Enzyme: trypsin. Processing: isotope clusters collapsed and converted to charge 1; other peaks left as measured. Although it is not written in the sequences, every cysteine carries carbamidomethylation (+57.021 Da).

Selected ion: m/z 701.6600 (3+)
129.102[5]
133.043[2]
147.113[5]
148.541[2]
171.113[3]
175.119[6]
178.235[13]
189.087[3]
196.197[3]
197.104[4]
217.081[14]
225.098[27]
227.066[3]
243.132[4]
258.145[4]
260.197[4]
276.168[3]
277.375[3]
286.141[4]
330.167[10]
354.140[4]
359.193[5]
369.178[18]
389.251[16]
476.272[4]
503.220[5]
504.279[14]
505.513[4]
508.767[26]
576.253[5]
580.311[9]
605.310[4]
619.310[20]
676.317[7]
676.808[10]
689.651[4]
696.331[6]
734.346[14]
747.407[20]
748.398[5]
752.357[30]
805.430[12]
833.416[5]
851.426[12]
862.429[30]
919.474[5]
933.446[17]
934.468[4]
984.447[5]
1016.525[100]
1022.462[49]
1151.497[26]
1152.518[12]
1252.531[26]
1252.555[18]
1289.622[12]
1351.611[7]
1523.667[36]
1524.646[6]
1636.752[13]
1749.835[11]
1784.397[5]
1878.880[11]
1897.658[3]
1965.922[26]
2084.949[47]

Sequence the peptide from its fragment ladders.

Precursor at m/z 701.6600 and 3+, hence neutral mass 2101.958 Da.

Here is the y series, read from the C-terminus and starting from water plus a proton (19.018):
y1 175.119: +156.101 = R
y2 276.168: +101.049 = T
y3 389.251: +113.083 = L/I
y4 504.279: +115.028 = D
y5 619.310: +115.031 = D
y6 747.407: +128.097 = K
y7 862.429: +115.022 = D
y8 1022.462: +160.033 = C(+57.02)
y9 1151.497: +129.035 = E
y10 1252.555: +101.058 = T
y11 1351.611: +99.056 = V
y13 1523.667: +172.056 = a gap that could be D + G
y14 1636.752: +113.085 = L/I
y15 1749.835: +113.083 = L/I
y16 1878.880: +129.045 = E
y17 1965.922: +87.042 = S
Last y -> MH+ (whole peptide): 137.04 = H

In the b series, reading runs from the N-terminus and begins at a proton (1.007):
b2 225.098: +224.091 = a gap that could be H + S
b3 354.140: +129.042 = E
b5 580.311: +226.171 = tentatively L/I + L/I
b7 752.357: +172.046 = a gap that could be D + G
b8 851.426: +99.069 = V

What the steps support is HSELL{172.046}VTECDKDDLTR; they leave the rest open. Mass does not tell L from I, so L stands for either.

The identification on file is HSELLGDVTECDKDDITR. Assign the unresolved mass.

- GD: calculated 172.048, observed 172.046
Total: 2101.959 Da calculated, 2101.958 Da from the precursor.

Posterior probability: 0.99
Fragment matches: 175.119 -> y1 +R, 276.168 -> y2 +T, 389.251 -> y3 +I, 504.279 -> y4 +D, 619.310 -> y5 +D, 747.407 -> y6 +K, 862.429 -> y7 +D, 1022.462 -> y8 +C, 1151.497 -> y9 +E, 576.253 -> y9 2+, 1252.555 -> y10 +T, 1351.611 -> y11 +V, 676.317 -> y11 2+, 1523.667 -> y13 +GD, 1636.752 -> y14 +L, 1749.835 -> y15 +L, 1878.880 -> y16 +E, 1965.922 -> y17 +S, 225.098 -> b2 +HS, 354.140 -> b3 +E, 580.311 -> b5 +LL, 752.357 -> b7 +GD, 851.426 -> b8 +V, 503.220 -> y8-NH3 2+, 734.346 -> b7-H2O, 833.416 -> b8-H2O, 934.468 -> b9-H2O, 197.104 -> a2, 171.113 -> internal-LG, 189.087 -> internal-SE-CO, 217.081 -> internal-SE, 286.141 -> internal-LGD, 330.167 -> internal-SEL, 133.043 -> imm. C(cam)